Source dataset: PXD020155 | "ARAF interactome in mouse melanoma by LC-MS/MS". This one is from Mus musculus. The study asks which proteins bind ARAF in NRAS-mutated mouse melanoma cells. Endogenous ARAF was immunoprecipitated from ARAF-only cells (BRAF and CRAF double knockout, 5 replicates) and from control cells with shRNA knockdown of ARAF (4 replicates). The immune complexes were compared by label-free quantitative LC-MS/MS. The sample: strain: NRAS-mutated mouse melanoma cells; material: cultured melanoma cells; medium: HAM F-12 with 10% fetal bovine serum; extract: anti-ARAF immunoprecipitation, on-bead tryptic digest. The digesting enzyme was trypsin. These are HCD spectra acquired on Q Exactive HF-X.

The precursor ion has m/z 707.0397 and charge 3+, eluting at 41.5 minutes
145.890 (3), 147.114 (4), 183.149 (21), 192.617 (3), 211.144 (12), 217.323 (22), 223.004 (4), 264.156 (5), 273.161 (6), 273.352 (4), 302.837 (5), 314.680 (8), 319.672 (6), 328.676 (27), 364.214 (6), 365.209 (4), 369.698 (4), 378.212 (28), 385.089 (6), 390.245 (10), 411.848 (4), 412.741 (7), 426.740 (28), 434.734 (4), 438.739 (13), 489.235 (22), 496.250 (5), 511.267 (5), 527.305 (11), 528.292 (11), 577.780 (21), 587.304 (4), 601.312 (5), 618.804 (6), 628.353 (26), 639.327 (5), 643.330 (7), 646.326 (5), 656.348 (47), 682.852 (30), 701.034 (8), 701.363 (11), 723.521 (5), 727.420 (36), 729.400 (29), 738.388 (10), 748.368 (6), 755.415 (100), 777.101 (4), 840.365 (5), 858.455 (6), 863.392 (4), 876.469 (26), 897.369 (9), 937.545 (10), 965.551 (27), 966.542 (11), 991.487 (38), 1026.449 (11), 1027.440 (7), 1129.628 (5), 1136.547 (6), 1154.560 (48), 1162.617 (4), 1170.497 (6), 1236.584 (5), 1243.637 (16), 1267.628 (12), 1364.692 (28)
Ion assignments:
147.11: y1 +K
390.25: y3 +SR
527.31: y4 +H
264.16: y4++
628.35: y5 +T
314.68: y5++
729.40: y6 +T
365.21: y6++
876.47: y7 +F
438.74: y7++
991.49: y8 +D
496.25: y8++
1154.56: y9 +Y
577.78: y9++
1267.63: y10 +I
1364.69: y11 +P
682.85: y11++
528.29: b5
656.35: b6 +Q
328.68: b6++
755.42: b7 +V
378.21: b7++
426.74: b8++ +P
965.55: b9 +I
1243.64: b11 +YD
858.46: y7-H2O
1136.55: y9-H2O
511.27: b5-NH3
639.33: b6-NH3
319.67: b6-H2O++
738.39: b7-NH3
369.70: b7-NH3++
727.42: a7
701.03: precursor-H2O+++
701.36: precursor-NH3+++
183.15: int. PI-CO
211.14: int. PI
489.24: int. PIYD
Proposed peptide: QGRSVQVPIYDFTTHSRK
Certainty: 0.99
Competing matches: -
Modified residues: none; Molecular formula: C93H147N29O28; Explained intensity: 80%; Backbone bonds with an ion: 12 of 17; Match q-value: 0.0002; From protein: Uridine-cytidine kinase-like 1 (Uckl1, Q91YL3); Measured neutral mass: 2118.097 Da; Residues the ladder does not order: Q1-V5, S16-R17